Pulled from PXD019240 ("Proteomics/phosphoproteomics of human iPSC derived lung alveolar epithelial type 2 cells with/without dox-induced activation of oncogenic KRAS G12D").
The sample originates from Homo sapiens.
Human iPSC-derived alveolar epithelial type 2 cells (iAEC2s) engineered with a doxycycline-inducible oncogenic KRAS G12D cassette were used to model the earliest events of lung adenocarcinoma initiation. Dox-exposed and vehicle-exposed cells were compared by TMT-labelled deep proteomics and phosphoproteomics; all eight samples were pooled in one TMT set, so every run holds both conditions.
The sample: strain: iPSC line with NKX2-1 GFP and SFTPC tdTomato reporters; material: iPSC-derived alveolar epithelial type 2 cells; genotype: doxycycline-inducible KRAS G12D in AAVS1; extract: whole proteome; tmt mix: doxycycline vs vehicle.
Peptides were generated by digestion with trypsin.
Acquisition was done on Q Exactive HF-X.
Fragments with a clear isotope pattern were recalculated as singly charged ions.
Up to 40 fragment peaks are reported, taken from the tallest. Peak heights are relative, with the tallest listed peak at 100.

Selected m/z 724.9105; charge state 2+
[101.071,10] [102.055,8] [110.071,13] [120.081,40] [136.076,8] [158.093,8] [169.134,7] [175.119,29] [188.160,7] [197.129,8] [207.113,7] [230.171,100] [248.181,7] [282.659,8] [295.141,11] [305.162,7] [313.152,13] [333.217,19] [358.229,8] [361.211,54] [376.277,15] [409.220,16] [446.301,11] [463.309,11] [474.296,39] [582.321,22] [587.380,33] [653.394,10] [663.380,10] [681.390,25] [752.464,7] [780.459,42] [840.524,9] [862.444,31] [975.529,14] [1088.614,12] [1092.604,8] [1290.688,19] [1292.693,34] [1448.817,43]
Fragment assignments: y1 +R = 175.119, y3 +SF = 409.220, y8 = 862.444, y9 +L = 975.529, y10 +I = 1088.614, b1 +[+229.1629]-M = 361.211, b2 +I = 474.296, b3 +L = 587.380, b6 +PVG = 840.524, y1-NH3 = 158.093, y2-NH3 = 305.162, a1 = 333.217, a2 = 446.301, p = 1448.817, int. PV-CO = 169.134, int. PV = 197.129, imm E = 102.055, imm F = 120.081, intact tag = 230.171
Suggested sequence: [+229.1629]-MILPVGAESFR
Probability: 0.99
PTMs: a TMT 6/10/11-plex tag on the N-terminus; Calculated monoisotopic mass: 1447.8060 Da; Error: +0.3 ppm; Matched intensity: 62%; Backbone bonds with an ion: 6 of 10; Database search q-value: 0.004; Organism: Homo sapiens; Neutral mass: 1447.806 Da; Cleavage: one end was not made by the enzyme; Residues the ladder does not order: P4-G6, A7-E8, S9-F10